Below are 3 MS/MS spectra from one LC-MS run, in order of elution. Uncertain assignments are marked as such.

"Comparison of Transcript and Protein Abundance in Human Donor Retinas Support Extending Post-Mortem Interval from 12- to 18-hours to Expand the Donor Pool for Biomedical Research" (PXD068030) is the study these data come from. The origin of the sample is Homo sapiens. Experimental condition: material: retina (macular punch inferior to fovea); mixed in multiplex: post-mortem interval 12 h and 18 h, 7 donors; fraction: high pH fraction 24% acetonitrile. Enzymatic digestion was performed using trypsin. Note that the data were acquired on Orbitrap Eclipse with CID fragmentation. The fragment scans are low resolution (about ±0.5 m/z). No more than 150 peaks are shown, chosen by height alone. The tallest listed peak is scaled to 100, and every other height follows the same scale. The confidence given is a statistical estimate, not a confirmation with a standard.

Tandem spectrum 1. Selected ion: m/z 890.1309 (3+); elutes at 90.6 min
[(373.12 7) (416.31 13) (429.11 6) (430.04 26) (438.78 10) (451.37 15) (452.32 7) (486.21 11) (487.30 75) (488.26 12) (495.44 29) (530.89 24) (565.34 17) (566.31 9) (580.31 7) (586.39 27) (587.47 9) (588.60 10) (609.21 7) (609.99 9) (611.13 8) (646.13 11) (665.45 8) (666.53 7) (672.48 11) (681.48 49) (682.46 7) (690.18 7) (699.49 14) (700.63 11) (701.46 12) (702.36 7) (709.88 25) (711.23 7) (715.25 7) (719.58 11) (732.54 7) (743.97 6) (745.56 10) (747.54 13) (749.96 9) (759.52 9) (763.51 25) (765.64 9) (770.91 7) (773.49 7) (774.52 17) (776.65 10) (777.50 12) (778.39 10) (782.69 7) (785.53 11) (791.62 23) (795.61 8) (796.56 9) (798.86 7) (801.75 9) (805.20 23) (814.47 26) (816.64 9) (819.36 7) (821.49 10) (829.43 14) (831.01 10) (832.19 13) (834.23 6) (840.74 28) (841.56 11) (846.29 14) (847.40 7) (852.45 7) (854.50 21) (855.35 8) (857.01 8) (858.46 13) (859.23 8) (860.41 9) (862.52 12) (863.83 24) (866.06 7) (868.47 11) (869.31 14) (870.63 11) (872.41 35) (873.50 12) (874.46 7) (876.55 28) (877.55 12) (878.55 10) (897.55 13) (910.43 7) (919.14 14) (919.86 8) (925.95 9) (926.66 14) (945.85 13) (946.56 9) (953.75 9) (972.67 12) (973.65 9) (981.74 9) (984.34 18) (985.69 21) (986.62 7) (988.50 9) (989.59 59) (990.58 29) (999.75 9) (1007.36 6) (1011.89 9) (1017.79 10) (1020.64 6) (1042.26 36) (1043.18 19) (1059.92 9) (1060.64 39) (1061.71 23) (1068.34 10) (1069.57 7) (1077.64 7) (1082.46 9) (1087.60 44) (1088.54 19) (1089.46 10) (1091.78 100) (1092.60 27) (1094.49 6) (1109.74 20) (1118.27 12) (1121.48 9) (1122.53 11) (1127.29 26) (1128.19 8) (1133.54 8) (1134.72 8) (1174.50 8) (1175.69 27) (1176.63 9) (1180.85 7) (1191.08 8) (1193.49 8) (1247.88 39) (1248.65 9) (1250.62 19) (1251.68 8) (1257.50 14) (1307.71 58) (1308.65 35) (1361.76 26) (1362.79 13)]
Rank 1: (tmtpro)-M(ox)LPTIIADN(deam)AGYDSADLVAQLR (prob. 85%); else (tmtpro)-MLP(ox)TIIADN(deam)AGYDSADLVAQLR (prob. 5%)
Ions assigned under the best match: y3 at 416.31; y4 at 487.30; y5 at 586.39; y6 at 699.49; y7 at 814.47; y10 at 1087.60; y11 at 1250.62; y12 at 1307.71; y14++ at 747.54; y15++ at 805.20; y18++ at 953.75; b2 at 565.34; b4 at 763.51; b5 at 876.55; b6 at 989.59; b7 at 1060.64; b8 at 1175.69; b10 at 1361.76; b11++ at 709.88; b12++ at 791.62; b16++ at 985.69; b17++ at 1042.26; b18++ at 1091.78; b19++ at 1127.29; b20++ at 1191.08; b21++ at 1247.88; y6-H2O at 681.48; y8-NH3 at 868.47; y4 13C at 488.26; y5 13C at 587.47; b5 13C at 877.55; b6 13C at 990.58; b7 13C at 1061.71; y10 13C at 1088.54; b8 13C at 1176.63; y11 13C at 1251.68; y12 13C at 1308.65; b10 13C at 1362.79

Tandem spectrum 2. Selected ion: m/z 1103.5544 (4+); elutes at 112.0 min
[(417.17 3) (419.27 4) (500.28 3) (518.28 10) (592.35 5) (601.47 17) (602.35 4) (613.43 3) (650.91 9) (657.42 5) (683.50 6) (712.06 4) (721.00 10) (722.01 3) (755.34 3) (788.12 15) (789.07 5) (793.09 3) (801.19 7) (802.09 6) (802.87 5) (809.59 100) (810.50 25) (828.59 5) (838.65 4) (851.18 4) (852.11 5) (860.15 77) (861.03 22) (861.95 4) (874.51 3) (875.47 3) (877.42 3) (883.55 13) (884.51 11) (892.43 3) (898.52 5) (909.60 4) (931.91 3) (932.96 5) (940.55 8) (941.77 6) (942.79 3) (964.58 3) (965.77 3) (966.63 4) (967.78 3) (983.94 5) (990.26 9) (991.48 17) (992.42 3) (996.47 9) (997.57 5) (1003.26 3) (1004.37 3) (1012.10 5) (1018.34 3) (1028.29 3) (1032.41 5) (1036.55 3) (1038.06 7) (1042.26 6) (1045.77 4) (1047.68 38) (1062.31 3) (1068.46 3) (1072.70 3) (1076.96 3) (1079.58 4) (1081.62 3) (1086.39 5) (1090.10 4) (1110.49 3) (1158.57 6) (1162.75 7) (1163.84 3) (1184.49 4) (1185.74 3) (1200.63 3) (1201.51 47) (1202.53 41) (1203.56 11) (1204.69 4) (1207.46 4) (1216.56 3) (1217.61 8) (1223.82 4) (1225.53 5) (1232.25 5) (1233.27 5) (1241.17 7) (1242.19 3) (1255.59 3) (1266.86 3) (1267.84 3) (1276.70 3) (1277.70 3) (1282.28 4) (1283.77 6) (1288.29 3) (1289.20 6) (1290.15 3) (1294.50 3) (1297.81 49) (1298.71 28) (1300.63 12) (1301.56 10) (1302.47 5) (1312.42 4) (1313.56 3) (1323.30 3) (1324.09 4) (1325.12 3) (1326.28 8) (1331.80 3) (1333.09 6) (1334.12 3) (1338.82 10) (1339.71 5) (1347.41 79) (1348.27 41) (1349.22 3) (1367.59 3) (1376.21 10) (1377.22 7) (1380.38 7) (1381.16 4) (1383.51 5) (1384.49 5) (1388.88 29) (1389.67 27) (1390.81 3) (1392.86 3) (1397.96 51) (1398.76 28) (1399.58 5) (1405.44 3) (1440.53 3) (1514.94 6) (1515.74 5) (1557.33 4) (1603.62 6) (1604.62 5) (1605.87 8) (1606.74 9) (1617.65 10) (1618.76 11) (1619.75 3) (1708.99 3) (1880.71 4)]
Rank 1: (tmtpro)-ASEYQLNDSAGYYLSDLERLVTPGYVPTEQ(deam)DVLRSR selected as M+1 (prob. 40%); else anything else (prob. 60%)
Ions assigned: y7 at 874.51; y10 at 1201.51; y10++ at 601.47; y11 at 1300.63; y11++ at 650.91; y14 at 1617.65; y15++ at 860.15; b3 at 592.35; b4 at 755.34; b5 at 883.55; b6 at 996.47; b7 at 1110.49; b8 at 1225.53; b11 at 1440.53; b11++ at 721.00; b12 at 1603.62; y14++ or y21-H2O+++ at 809.59; b6 13C at 997.57; y10 13C at 1202.53; y11 13C at 1301.56; b12 13C at 1604.62; y14 13C at 1618.76

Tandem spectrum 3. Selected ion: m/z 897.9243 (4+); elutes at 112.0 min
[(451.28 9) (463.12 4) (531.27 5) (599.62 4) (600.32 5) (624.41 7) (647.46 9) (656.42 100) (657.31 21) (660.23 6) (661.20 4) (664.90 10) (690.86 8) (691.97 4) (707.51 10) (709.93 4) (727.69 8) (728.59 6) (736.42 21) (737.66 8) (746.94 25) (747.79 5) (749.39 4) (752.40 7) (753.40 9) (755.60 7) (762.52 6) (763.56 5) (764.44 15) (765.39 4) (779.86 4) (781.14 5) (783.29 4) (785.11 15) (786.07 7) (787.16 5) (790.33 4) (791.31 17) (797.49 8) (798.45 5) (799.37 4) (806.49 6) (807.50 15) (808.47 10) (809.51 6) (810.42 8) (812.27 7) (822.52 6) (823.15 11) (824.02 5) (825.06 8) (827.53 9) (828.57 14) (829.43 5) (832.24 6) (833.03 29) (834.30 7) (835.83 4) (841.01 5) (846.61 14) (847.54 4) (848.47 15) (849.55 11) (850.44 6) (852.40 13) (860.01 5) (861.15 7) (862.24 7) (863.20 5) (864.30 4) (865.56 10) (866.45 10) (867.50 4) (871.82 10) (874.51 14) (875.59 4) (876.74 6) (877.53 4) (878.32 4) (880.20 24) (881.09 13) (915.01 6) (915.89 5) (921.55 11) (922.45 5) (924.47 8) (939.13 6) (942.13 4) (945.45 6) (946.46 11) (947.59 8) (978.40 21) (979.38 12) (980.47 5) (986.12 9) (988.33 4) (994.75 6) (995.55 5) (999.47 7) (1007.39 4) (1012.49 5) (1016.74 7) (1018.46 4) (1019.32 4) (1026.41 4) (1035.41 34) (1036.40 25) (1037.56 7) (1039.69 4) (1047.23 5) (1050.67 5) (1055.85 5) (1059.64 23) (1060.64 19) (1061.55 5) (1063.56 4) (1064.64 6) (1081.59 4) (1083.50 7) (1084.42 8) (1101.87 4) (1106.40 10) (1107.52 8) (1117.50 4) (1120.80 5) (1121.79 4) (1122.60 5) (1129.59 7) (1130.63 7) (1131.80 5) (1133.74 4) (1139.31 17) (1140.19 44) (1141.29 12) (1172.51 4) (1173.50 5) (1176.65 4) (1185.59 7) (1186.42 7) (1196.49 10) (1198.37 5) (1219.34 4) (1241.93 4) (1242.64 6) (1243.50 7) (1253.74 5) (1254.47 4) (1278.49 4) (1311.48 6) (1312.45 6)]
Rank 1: (tmtpro)-N(deam)GM(ox)QGDC(cam)NLC(cam)FEPDALLLIAGGNFEDQLR (prob. 95%)
Ions assigned: y4 at 531.27; y5 at 660.23; y6 at 807.50; y8 at 978.40; y9 at 1035.41; y10 at 1106.40; y18++ at 986.12; y19++ at 1059.64; y21++ at 1196.49; b4 at 752.40; b6 at 924.47; b7 at 1084.42; b8 at 1198.37; b9 at 1311.48; b9++ at 656.42; b5-H2O at 791.31; y17++ or y7 at 921.55; y8 13C at 979.38; y9 13C at 1036.40; y10 13C at 1107.52